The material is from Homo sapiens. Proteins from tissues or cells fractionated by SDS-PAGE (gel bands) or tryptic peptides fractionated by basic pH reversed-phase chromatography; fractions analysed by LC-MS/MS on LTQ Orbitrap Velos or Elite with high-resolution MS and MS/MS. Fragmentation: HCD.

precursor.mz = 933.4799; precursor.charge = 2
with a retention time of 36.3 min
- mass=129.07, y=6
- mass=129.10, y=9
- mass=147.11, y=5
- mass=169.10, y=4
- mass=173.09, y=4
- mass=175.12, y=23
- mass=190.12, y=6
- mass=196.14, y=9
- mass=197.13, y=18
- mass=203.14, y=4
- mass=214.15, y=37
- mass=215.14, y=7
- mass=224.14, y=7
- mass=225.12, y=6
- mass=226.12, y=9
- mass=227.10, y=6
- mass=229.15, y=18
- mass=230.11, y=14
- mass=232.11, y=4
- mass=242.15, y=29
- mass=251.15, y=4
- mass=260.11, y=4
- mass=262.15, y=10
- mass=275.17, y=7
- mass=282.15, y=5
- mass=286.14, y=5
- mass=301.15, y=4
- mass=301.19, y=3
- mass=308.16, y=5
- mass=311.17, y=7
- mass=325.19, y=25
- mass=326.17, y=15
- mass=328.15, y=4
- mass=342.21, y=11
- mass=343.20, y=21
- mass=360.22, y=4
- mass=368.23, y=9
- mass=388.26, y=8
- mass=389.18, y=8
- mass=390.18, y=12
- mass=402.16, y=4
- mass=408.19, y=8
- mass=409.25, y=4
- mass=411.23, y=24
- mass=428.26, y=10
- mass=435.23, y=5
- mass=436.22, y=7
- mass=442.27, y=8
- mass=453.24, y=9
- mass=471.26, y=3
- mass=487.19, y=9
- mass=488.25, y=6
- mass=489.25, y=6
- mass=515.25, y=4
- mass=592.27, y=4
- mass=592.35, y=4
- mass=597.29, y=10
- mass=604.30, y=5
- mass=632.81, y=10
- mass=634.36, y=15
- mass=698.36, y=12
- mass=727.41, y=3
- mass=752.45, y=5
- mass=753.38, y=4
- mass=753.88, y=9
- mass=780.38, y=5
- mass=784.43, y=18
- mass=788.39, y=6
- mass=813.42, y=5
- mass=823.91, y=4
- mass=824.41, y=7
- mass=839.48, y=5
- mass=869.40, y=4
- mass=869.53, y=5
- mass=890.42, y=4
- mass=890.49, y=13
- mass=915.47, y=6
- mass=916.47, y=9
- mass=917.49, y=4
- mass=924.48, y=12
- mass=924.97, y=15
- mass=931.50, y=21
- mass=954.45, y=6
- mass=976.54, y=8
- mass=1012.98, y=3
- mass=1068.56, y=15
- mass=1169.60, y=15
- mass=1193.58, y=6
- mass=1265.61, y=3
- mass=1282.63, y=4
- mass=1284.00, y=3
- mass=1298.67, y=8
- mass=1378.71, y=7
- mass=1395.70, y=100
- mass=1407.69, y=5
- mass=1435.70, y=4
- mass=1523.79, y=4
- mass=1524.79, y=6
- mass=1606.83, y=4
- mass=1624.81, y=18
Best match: QLTQPETHFGREPAAAI
Estimated probability: 0.99
PTMs: none
Theoretical neutral mass: 1864.9432 Da
Precursor error: +1.1 ppm
Backbone bonds with an ion: 10 of 16
Protein's organism: Homo sapiens
Observed mass: 1864.945 Da
Explained peaks: 1395.70 y13+; 214.15 a2+; 242.15 b2+; 325.19 b3-H2O+; 343.20 b3+; 931.50 y9+; 197.13 internal-LT-H2O; 784.43 y8+; 1624.81 y15+; 924.97 prec-NH3++; 326.17 b3-NH3+; 1068.56 y10+; 1169.60 y11+; 230.11 internal-TQ; 924.48 prec-H2O++; 698.36 y13++; 453.24 b4-H2O+; 753.88 y14-NH3++; 226.12 internal-QP; 442.27 y5+; 824.41 b15-NH3++ 13C; 311.17 internal-PAAA; 215.14 internal-LT; 224.14 b2-H2O+; 788.39 b14-NH3++; 227.10 internal-PE; 225.12 b2-NH3+; 780.38 b7-H2O+; 823.91 b15-NH3++; 328.15 internal-PET; 169.10 internal-PA; 203.14 y2+; 753.38 y14-H2O++; 471.26 b4+; 727.41 y7+